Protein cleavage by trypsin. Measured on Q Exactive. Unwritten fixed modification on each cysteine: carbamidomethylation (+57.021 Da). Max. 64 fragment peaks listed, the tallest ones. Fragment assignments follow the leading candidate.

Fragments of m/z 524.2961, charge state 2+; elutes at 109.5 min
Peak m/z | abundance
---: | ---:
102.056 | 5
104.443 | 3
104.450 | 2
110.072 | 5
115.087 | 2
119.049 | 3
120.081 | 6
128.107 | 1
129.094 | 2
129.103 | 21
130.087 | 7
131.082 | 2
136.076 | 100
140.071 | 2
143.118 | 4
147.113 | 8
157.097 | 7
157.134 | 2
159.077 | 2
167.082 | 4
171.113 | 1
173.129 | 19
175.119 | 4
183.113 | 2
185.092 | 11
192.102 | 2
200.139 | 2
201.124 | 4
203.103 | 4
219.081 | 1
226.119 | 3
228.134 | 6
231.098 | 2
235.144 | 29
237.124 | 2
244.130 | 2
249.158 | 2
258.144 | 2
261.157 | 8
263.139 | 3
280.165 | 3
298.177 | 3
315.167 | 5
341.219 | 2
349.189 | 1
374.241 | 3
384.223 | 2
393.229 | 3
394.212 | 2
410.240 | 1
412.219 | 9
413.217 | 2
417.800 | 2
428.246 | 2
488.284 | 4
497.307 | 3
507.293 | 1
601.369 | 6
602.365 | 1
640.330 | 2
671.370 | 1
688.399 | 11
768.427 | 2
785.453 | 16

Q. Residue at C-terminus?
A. Lysine [K].

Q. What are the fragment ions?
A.
y1-H2O: 129.103
y1-NH3: 130.087
immonium Y: 136.076
y1: 147.113
PS-CO internal: 157.097
PS-H2O internal: 167.082
SI-CO internal: 173.129
SI-H2O internal: 183.113
PS internal: 185.092
IN-CO internal: 200.139
SI internal: 201.124
IN internal: 228.134
a2: 235.144
y2-NH3: 244.130
y2: 261.157
b2: 263.139
PSI-H2O internal: 280.165
PSI internal: 298.177
SIN internal: 315.167
INL internal: 341.219
y3: 374.241
y7-H2O^2: 384.223
y7^2: 393.229
PSIN internal: 412.219
y4: 488.284
y5: 601.369
y6-NH3: 671.370
y6: 688.399
y7-NH3: 768.427
y7: 785.453

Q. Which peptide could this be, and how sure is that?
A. VYPSINLNK
Estimated confidence: near certain, 99%
Runners-up: none close

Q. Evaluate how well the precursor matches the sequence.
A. Theoretical m/z 524.2953; mass error +1.5 ppm.

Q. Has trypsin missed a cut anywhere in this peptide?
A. No missed sites.

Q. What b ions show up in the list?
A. b2.